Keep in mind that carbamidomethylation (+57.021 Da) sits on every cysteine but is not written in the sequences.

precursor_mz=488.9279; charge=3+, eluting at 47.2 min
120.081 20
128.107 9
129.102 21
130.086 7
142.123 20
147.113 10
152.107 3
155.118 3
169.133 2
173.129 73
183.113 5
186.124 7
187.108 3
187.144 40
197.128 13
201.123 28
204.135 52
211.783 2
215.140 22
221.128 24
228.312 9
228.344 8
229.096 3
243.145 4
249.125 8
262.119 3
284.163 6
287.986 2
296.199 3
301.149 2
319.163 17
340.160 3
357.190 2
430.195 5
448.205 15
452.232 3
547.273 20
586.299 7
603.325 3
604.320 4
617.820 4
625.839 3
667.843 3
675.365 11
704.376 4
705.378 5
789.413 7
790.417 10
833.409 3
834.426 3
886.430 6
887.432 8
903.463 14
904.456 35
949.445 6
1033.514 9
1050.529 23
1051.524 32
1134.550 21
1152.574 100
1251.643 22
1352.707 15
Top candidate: ITVTFNNKVEDGK - 0.99
Chemical formula: C64H105N17O22 | Calculated monoisotopic mass: 1463.7620 Da | Mass error: -0.1 ppm | Share of listed intensity explained: 60% | Backbone bonds with an ion: 10 of 12 | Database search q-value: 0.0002 | Protein match: PilA1 (pilA1, B6SE73) | Taxon: Kingella kingae | Precursor neutral mass: 1463.762 Da | Residues the ladder does not order: I1-T2, V3-T4
Annotated peaks:
120.08 imm F
129.10 y1-H2O
130.09 y1-NH3
147.11 y1
173.13 internal-TV-CO
183.11 internal-TV-H2O
186.12 y2-H2O
187.11 y2-NH3
187.14 a2
197.13 b2-H2O
201.12 internal-TV
204.14 y2
215.14 b2
221.13 internal-TF-CO
229.10 internal-NN
243.15 internal-NK
249.13 internal-TF
262.12 internal-FN
296.20 b3-H2O
301.15 y3-H2O
319.16 y3
357.19 internal-NNK
430.20 y4-H2O
448.21 y4
452.23 y8^2+
547.27 y5
667.84 y12-NH3^2+
675.37 y6
789.41 y7
790.42 b7
886.43 y8-NH3
903.46 y8
1050.53 y9
1134.55 y10-NH3

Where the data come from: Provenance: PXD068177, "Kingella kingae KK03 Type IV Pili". organism=Kingella kingae PYKK081. Digestion of the proteins employed trypsin. Data acquired on Orbitrap Exploris 480.